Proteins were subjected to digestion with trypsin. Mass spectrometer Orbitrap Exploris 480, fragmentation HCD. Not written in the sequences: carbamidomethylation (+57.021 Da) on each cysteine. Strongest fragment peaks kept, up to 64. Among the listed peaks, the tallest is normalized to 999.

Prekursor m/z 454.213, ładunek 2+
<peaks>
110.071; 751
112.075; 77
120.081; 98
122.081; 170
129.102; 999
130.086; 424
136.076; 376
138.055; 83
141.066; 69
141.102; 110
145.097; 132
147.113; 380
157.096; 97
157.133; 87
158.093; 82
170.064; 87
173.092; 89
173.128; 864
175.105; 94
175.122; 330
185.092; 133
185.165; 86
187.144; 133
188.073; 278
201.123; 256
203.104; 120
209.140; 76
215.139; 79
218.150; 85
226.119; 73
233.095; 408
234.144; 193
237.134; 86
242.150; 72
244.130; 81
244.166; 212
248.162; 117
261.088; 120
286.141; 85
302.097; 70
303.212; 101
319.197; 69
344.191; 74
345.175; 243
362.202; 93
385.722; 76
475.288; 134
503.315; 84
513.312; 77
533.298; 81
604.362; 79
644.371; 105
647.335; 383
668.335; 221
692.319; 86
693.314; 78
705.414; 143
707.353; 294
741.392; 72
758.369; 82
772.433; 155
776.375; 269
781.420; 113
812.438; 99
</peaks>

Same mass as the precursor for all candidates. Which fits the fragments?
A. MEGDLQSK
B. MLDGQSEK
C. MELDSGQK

The answer is A. b and y ions that find a matching peak: 7 for A, 2 for B and 4 for C.

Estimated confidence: 99%
Peak assignments: 129.102 (y(1)-H2O) | 130.086 (y(1)-NH3) | 147.113 (y(1)) | 233.095 (a(2)) | 234.144 (y(2)) | 261.088 (b(2)) | 286.141 (int GDL) | 302.097 (int EGD) | 344.191 (y(3)-H2O) | 345.175 (y(3)-NH3) | 362.202 (y(3)) | 475.288 (y(4)) | 647.335 (y(6)) | 758.369 (y(7)-H2O) | 776.375 (y(7))